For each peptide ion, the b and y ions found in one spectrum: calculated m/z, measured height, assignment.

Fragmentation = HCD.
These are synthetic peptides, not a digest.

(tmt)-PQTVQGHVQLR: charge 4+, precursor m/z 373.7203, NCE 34
416.262 <999> <y3>
515.330 <989> <y4>
175.119 <410> <y1>
709.410 <370> <y6>
326.698 <360> <y5(2+)>
288.203 <280> <y2>
489.272 <170> <b7(2+)>
652.389 <150> <y5>
355.209 <140> <y6(2+)>
419.238 <90> <y7(2+)>
837.469 <80> <y7>
840.478 <60> <b6>
258.169 <40> <y4(2+)>
468.772 <30> <y8(2+)>
556.329 <30> <b3>
783.456 <30> <b5>
538.806 <20> <b8(2+)>
936.537 <20> <y8>
655.398 <10> <b4>

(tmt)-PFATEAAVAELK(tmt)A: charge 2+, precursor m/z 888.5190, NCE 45
775.419 <999> <b5>
474.291 <909> <b2>
846.456 <799> <b6>
545.328 <749> <b3>
917.493 <599> <b7>
447.313 <509> <y2>
646.376 <450> <b4>
560.397 <370> <y3>
1016.561 <200> <b8>
689.440 <190> <y4>
760.477 <170> <y5>
327.223 <70> <b1>
859.545 <70> <y6>
1216.641 <70> <b10>
930.582 <50> <y7>

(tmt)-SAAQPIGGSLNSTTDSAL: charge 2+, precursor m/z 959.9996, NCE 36
587.335 <999> <b4>
797.472 <390> <b6>
459.276 <270> <b3>
998.547 <190> <b9>
854.493 <130> <b7>
1111.631 <120> <b10>
1225.674 <110> <b11>
911.515 <100> <b8>
388.239 <90> <b2>
684.388 <90> <b5>
317.202 <80> <b1>
1312.706 <50> <b12>
203.139 <10> <y2>

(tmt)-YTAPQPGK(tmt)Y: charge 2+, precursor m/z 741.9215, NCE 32
693.413 <999> <y4>
918.525 <759> <y6>
565.318 <579> <b3>
494.281 <360> <b2>
790.430 <360> <b5>
393.234 <270> <b1>
651.385 <200> <b8(2+)>
1090.609 <200> <y8>
989.562 <180> <y7>
495.285 <90> <y7(2+)>
596.361 <40> <y3>
821.472 <40> <y5>
662.371 <30> <b4>
459.766 <20> <y6(2+)>
944.504 <20> <b7>

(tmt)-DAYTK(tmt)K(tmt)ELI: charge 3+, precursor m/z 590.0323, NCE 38
712.450 <999> <y8(2+)>
345.197 <791> <b1>
416.234 <324> <b2>
579.298 <246> <b3>
595.400 <246> <y6(2+)>
676.931 <246> <y7(2+)>
519.305 <156> <b5(2+)>
731.486 <143> <y4>
544.876 <130> <y5(2+)>
680.345 <91> <b4>
762.455 <39> <b7(2+)>
132.102 <26> <y1>
245.186 <26> <y2>